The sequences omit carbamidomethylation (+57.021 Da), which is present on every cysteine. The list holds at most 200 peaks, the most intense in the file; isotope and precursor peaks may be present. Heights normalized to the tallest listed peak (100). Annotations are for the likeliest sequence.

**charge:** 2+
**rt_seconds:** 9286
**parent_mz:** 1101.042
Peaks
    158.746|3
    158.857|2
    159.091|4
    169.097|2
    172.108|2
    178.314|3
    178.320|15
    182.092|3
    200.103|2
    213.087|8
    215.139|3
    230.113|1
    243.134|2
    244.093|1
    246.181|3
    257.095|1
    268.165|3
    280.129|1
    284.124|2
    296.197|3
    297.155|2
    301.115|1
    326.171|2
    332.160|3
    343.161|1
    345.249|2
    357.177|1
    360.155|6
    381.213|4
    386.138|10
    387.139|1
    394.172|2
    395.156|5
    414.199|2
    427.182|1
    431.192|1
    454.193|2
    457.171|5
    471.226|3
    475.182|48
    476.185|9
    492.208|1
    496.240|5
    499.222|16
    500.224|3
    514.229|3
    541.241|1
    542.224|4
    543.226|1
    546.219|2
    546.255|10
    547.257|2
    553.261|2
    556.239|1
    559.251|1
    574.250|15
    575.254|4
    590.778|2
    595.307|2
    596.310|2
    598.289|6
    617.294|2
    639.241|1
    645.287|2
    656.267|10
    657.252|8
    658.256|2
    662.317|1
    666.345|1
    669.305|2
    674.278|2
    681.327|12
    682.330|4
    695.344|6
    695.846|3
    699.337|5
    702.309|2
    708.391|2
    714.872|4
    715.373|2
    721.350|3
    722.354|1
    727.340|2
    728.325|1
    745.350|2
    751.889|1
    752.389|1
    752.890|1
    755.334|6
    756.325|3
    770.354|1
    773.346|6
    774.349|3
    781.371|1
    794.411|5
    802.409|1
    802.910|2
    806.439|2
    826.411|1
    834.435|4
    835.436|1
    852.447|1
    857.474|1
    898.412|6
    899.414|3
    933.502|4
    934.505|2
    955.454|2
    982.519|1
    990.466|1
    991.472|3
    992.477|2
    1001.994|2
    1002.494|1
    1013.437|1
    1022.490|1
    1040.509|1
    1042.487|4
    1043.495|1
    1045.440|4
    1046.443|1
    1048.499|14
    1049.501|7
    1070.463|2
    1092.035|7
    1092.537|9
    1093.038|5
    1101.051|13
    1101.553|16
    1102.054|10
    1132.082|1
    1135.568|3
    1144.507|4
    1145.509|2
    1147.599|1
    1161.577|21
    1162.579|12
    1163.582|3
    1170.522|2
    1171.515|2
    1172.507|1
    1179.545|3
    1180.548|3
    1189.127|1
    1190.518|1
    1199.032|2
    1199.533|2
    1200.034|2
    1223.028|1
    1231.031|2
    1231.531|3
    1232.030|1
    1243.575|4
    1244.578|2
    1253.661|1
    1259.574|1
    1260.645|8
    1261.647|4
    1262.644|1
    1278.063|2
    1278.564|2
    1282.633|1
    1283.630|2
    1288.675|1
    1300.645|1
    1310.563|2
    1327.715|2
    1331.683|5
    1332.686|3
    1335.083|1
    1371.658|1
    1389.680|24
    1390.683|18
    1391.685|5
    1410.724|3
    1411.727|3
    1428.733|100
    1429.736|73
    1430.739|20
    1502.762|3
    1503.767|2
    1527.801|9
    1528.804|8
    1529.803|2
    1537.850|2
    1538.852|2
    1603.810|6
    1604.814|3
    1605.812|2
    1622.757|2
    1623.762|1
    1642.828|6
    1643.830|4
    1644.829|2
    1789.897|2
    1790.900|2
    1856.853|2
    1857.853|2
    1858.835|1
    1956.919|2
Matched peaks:
| m/z | ion |
|---|---|
| 381.213 | y3 +SFK |
| 496.240 | y4 +D |
| 595.307 | y5 +V |
| 708.391 | y6 +I |
| 991.472 | y9 +N[Ammonia-loss]GE |
| 1048.499 | y10 +G |
| 1161.577 | y11 +L |
| 1260.645 | y12 +V |
| 1331.683 | y13 +A |
| 666.345 | y13^2+ |
| 1428.733 | y14 +P |
| 714.872 | y14^2+ |
| 1527.801 | y15 +V |
| 1642.828 | y16 +D |
| 1789.897 | y17 +F |
| 200.103 | b2 +QA |
| 297.155 | b3 +P |
| 559.251 | b5 +DF |
| 674.278 | b6 +D |
| 773.346 | b7 +V |
| 1040.509 | b10 +PAV |
| 1410.724 | y14-H2O |
| 182.092 | b2-H2O |
| 280.129 | b3-NH3 |
| 394.172 | b4-H2O |
| 395.156 | b4-NH3 |
| 541.241 | b5-H2O |
| 542.224 | b5-NH3 |
| 656.267 | b6-H2O |
| 657.252 | b6-NH3 |
| 755.334 | b7-H2O |
| 756.325 | b7-NH3 |
| 1022.490 | b10-H2O |
| 1135.568 | b11-H2O |
| 172.108 | a2 |
| 745.350 | a7 |
| 1092.035 | prec-H2O^2+ |
| 169.097 | int(AP) |
| 213.087 | int(PD) |
| 215.139 | int(EI-CO) |
| 243.134 | int(EI) |
| 268.165 | int(VPA) |
| 284.124 | int(APD) |
| 360.155 | int(PDF) |
| 431.192 | int(APDF) |
| 475.182 | int(PDFD) |
| 574.250 | int(PDFDV) |
| 476.185 | int(PDFD) M+1 |
| 543.226 | b5-NH3 M+1 |
| 575.254 | int(PDFDV) M+1 |
| 596.310 | y5 M+1 |
| 658.256 | b6-NH3 M+1 |
| 715.373 | y14^2+ M+1 |
| 774.349 | b7 M+1 |
| 992.477 | y9 M+1 |
| 1049.501 | y10 M+1 |
| 1092.537 | prec-H2O^2+ M+1 |
| 1093.038 | prec-H2O^2+ M+2 |
| 1162.579 | y11 M+1 |
| 1163.582 | y11 M+2 |
| 1261.647 | y12 M+1 |
| 1262.644 | y12 M+2 |
| 1332.686 | y13 M+1 |
| 1411.727 | y14-H2O M+1 |
| 1429.736 | y14 M+1 |
| 1430.739 | y14 M+2 |
| 1528.804 | y15 M+1 |
| 1529.803 | y15 M+2 |
| 1643.830 | y16 M+1 |
| 1644.829 | y16 M+2 |
| 1790.900 | y17 M+1 |
Possible identities:
  QAPDFDVPAVLGN[Ammonia-loss]GEIVDSFK	0.70

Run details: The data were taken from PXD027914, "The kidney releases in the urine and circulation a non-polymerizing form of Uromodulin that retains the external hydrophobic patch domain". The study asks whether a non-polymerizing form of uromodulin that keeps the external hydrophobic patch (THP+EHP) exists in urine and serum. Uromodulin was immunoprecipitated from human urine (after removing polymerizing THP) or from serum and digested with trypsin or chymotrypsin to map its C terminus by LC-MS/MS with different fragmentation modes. Recorded for this sample: organism: Homo sapiens; method: Orbitrap Fusion Lumos, trypsin digest, EThcD. The proteins underwent trypsin digestion. MS/MS fragmentation: HCD.